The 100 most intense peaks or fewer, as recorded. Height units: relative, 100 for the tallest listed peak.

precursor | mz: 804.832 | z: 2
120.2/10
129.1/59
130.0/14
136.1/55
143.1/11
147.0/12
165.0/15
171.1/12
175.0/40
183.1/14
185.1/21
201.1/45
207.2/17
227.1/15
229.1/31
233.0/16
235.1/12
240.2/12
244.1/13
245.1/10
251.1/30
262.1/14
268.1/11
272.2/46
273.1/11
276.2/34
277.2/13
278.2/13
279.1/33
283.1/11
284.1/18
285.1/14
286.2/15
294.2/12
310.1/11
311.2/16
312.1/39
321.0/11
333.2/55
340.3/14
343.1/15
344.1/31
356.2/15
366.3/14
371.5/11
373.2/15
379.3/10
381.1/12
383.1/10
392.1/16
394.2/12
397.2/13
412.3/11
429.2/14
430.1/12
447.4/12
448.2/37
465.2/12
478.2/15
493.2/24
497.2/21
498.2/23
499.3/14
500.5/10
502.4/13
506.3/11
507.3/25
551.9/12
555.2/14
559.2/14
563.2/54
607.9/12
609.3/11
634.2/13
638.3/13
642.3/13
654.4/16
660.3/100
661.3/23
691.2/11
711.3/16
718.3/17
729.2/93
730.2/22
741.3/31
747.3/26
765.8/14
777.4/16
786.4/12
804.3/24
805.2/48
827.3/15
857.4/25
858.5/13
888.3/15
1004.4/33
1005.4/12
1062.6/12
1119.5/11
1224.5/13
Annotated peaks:
175.0 → y1 +R
262.1 → y2 +S
333.2 → y3 +A
448.2 → y4 +D
563.2 → y5 +D
660.3 → y6 +P
827.3 → y7 +S(ph)
478.2 → y8²⁺ +K
551.9 → y9²⁺ +F
609.3 → y10²⁺ +D
279.1 → b2 +YD
392.1 → b3 +L
507.3 → b4 +D
654.4 → b5 +F
244.1 → y2-H2O
642.3 → y6-H2O
729.2 → y7-H3PO4
857.4 → y8-H3PO4
1004.4 → y9-H3PO4
1119.5 → y10-H3PO4
251.1 → a2
120.2 → imm. F
661.3 → y6 iso1
730.2 → y7-H3PO4 iso1
858.5 → y8-H3PO4 iso1
1005.4 → y9-H3PO4 iso1
Call: YDLDFKS(ph)PDDASR 0.99
Modifications: phosphorylation on S7
Formula: C66H98N17O28P
Calculated monoisotopic mass: 1607.6505 Da
Intensity explained: 36%
Backbone bonds with an ion: 11 of 12
From protein: Alpha-enolase (Eno1, P04764)
Residues: 257-269
Order not shown by the fragments: Y1-D2

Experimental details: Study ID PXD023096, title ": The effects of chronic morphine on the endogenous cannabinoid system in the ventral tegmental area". Species sampled: Rattus norvegicus. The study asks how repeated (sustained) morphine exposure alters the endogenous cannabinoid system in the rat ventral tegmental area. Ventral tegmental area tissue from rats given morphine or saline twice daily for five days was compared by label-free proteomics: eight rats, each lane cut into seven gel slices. Experimental condition: strain: Sprague Dawley; material: ventral tegmental area tissue; extract: RIPA lysate, SDS-PAGE in-gel trypsin digest. Recorded on Orbitrap Fusion Lumos. Fragment tolerance: 0.5 m/z.